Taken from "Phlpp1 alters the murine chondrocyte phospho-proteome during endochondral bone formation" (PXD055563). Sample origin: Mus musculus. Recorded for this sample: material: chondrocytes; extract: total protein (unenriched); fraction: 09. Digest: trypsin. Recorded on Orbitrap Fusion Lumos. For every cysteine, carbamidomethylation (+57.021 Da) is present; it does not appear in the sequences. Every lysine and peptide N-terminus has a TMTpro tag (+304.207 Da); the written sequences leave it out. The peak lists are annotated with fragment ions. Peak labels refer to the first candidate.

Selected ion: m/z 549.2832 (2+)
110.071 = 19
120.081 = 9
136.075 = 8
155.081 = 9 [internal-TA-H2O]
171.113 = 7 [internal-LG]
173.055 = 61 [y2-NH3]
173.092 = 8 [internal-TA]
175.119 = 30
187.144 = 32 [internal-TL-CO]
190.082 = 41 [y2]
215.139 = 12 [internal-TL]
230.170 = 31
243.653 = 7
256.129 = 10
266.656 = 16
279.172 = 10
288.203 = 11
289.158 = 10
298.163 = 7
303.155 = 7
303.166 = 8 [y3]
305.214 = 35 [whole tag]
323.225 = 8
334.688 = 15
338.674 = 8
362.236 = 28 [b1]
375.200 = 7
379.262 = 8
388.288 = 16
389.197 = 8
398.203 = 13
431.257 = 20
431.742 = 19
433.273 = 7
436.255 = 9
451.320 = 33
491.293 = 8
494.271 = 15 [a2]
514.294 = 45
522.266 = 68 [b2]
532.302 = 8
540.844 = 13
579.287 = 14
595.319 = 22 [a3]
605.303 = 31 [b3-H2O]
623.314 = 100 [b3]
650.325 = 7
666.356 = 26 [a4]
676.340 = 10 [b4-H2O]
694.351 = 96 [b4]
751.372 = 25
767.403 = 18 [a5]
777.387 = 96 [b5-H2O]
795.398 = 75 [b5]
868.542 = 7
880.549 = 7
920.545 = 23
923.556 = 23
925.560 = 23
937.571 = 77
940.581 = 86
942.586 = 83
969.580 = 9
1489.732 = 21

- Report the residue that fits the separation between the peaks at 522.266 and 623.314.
  The match is threonine (T): gap 101.048, residue mass 101.048.

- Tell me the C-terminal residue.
  Asparagine, symbol N.

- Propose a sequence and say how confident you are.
  GCTATLGN (99%)

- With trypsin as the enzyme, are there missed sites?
  No site was missed.

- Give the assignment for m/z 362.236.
  Assignment for m/z 362.236: b1, i.e. the first residue (G), charge 1+.

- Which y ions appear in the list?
  y2 and y3.

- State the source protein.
  Small ribosomal subunit protein uS5 (Rps2, P25444), residues 228 to 235 (shared; other genes: 1).